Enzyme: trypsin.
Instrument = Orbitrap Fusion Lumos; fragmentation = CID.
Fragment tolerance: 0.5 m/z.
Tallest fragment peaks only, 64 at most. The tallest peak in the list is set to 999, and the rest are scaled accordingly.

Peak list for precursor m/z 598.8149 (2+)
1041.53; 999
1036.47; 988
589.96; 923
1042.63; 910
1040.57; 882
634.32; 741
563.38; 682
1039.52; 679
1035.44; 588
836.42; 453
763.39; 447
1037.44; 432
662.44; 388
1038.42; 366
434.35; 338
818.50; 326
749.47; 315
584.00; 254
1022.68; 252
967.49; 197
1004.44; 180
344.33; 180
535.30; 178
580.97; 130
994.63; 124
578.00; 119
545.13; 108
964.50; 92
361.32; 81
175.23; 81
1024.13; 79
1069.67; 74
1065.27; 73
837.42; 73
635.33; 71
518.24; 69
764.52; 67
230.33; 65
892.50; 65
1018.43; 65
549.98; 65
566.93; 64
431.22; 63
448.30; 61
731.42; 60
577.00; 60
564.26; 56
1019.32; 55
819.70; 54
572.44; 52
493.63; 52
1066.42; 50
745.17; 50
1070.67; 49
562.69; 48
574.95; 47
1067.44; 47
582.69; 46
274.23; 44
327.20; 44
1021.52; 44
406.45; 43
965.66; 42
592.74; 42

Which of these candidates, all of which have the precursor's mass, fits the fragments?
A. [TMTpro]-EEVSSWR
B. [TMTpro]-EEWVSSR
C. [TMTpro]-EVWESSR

Select A ([TMTpro]-EEVSSWR).

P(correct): 99%
Peak identities: 175.23 y1; 344.33 y2-17; 361.32 y2; 406.45 a1; 431.22 y3-17; 434.35 b1; 448.30 y3; 518.24 y4-17; 535.30 y4; 563.38 b2; 564.26 b2 13C; 589.96 parent-18(2+); 634.32 y5; 635.33 y5 13C; 662.44 b3; 731.42 b4-18; 749.47 b4; 763.39 y6; 764.52 y6 13C; 818.50 b5-18; 836.42 b5; 837.42 b5 13C; 994.63 a6; 1004.44 b6-18; 1022.68 b6